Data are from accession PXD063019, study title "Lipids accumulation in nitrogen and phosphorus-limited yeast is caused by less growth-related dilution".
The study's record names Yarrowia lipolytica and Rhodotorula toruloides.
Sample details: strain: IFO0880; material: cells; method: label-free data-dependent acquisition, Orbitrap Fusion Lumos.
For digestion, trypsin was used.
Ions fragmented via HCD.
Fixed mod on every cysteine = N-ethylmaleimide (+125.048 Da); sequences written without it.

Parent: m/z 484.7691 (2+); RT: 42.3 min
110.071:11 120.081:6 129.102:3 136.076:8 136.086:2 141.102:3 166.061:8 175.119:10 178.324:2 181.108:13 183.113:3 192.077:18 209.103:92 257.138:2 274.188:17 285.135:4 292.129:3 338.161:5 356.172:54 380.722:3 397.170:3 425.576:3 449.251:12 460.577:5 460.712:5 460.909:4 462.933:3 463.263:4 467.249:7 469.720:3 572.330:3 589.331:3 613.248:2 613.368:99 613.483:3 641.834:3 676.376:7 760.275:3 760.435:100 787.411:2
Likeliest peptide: AHFPIEVR - 0.99
Precursor mass error: -0.3 ppm; Backbone bonds with an ion: 5 of 7; Precursor neutral mass: 967.524 Da
Peak annotations: 110.071 [imm H] | 120.081 [imm F] | 175.119 [y1] | 181.108 [a2] | 209.103 [b2] | 257.138 [HF-CO internal] | 274.188 [y2] | 285.135 [HF internal] | 338.161 [b3-H2O] | 356.172 [b3] | 380.722 [y6++] | 449.251 [y7++] | 613.368 [y5] | 760.435 [y6]